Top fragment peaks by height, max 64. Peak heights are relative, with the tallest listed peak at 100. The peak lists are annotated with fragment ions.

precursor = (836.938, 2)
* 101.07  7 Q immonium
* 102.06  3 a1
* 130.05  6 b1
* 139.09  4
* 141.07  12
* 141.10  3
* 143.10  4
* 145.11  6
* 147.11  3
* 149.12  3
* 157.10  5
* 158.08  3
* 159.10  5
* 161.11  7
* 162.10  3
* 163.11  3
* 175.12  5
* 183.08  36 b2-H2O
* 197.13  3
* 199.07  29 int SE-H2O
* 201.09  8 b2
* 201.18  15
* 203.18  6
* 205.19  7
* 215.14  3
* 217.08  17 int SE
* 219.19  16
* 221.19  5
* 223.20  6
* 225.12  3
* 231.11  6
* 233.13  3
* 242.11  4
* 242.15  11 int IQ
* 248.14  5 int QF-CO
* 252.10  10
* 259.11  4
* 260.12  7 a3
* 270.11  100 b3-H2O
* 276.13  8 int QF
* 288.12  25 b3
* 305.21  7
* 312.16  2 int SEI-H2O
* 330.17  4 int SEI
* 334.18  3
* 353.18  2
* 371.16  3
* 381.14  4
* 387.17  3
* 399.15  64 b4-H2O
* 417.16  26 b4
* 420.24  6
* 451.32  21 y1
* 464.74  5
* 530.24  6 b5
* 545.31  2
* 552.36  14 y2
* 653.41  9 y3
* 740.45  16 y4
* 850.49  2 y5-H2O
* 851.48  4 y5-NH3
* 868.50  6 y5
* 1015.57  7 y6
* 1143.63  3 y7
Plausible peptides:
1. (+42.01)-SASEIQFQSTTK(+304.21) (prob. 0.99)
Chemical formula: C65[13C]7H117N18[15N]O26 | Theoretical neutral mass: 1671.8622 Da | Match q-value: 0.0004 | Protein: RuvB-like helicase (PTTT1_LOCUS46069, A0A8J9TL99) | Location: 2-13 | Residues the ladder does not order: none

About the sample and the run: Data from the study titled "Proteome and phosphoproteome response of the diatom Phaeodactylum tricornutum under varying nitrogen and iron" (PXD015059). The sample was sourced from Phaeodactylum tricornutum. Sample details: material: cells. Proteins were cut into peptides with trypsin. Analysis was carried out on LTQ Orbitrap Velos.